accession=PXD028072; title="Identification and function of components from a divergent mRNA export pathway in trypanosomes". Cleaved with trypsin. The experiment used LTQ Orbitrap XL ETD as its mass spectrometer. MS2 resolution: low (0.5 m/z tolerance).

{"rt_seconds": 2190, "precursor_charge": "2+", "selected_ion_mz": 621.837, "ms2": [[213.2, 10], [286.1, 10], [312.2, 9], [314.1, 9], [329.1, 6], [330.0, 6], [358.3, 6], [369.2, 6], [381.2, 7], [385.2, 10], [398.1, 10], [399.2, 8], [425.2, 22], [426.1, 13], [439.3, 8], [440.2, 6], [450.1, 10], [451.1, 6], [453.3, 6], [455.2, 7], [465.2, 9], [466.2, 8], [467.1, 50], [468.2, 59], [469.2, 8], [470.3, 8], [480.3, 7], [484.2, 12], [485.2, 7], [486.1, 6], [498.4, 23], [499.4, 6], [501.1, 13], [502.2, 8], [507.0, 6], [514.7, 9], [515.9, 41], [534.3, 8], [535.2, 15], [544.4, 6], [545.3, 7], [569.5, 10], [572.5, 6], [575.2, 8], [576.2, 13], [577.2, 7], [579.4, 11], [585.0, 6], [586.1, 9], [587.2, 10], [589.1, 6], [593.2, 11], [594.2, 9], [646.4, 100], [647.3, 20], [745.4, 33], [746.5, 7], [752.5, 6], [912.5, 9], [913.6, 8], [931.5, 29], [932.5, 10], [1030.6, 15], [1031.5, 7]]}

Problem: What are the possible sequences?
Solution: {"VLVGEVPSEASR": 0.99}

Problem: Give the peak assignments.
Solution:
646.4  y6+
745.4  y7+
931.5  y9+
1030.6  y10+
515.9  y10++
572.5  y11++
213.2  b2+
312.2  b3+
369.2  b4+
498.4  b5+
480.3  b5-H2O+
579.4  b6-H2O+
499.4  b5+ 13C
647.3  y6+ 13C
746.5  y7+ 13C
932.5  y9+ 13C
1031.5  y10+ 13C

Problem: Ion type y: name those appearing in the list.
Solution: y6, y7, y9, y10 and y11.

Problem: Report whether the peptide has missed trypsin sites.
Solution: Zero.

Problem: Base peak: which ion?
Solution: mz=646.4; ion=y6+; description=the last 6 residues (PSEASR), charge 1+